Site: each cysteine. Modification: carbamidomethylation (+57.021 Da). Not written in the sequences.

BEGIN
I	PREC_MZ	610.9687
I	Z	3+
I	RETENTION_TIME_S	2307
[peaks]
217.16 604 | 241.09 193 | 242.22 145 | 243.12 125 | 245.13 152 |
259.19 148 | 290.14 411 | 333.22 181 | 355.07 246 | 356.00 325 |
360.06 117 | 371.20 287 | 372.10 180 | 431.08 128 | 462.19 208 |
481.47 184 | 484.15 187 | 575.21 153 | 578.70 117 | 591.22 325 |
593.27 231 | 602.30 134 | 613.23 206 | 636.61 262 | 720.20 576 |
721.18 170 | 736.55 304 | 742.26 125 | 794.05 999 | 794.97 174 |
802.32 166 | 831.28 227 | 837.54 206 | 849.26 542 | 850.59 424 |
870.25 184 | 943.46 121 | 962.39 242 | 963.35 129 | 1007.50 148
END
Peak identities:
mz,ion
462.19,y4
578.70,y11^2
636.61,y12^2
736.55,y14^2
794.05,y15^2
850.59,y16^2
245.13,b2
360.06,b3
431.08,b4
217.16,a2
Proposed peptide: MLDAEDIVGTARPDEKA
Match confidence: 90%
PTMs: none
Formula: C76H127N21O29S
Intensity explained: 33%
Backbone bonds with an ion: 7 of 16
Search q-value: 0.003
Species: Homo sapiens
Neutral mass: 1829.884 Da
Specificity: one end was not made by the enzyme

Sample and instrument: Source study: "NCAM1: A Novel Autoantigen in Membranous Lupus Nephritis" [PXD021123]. Sample origin: Homo sapiens. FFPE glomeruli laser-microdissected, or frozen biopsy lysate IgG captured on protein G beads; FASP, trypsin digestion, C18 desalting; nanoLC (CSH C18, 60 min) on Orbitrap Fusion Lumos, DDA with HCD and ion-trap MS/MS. The protein sample was treated with trypsin for digestion. Acquisition: HCD on Orbitrap Fusion Lumos. Fragment tolerance: 0.5 m/z.